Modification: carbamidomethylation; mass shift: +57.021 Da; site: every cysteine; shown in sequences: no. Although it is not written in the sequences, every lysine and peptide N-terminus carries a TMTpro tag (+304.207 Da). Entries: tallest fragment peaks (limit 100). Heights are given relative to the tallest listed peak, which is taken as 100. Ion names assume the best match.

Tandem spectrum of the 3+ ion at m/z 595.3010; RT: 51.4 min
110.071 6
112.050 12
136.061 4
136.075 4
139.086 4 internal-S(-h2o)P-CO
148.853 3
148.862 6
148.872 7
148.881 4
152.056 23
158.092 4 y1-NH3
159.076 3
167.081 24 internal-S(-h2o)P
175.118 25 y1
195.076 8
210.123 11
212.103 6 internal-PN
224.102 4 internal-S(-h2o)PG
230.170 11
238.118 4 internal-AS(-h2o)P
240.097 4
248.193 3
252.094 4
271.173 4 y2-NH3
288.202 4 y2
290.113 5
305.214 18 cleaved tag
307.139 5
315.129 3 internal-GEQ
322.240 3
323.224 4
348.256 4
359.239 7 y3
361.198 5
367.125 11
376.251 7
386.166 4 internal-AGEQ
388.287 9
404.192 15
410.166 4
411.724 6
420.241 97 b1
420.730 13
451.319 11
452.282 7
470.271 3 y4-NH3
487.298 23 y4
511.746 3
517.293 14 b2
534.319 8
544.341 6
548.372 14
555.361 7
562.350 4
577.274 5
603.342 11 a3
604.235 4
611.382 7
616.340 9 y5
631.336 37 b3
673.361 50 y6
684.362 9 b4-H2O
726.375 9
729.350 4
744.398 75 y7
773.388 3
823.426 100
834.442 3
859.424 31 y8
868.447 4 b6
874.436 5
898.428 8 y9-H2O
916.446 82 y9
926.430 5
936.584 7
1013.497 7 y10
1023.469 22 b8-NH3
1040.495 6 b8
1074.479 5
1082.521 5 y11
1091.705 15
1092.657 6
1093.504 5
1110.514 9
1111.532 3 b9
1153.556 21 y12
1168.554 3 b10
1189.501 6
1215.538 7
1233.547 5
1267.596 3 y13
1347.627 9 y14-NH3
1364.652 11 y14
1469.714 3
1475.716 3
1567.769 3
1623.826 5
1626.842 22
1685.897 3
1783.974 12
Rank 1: DPNAS(-h2o)PGDAGEQAIR (confidence 0.75)
Measured neutral mass: 1782.881 Da

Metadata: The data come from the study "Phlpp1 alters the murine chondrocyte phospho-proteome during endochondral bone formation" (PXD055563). Sampled organism(s): Mus musculus. Conditions of this sample: material: chondrocytes; extract: phosphopeptide enriched (Fe-NTA); fraction: 01. Digestion enzyme: trypsin. Instrument = Orbitrap Fusion Lumos.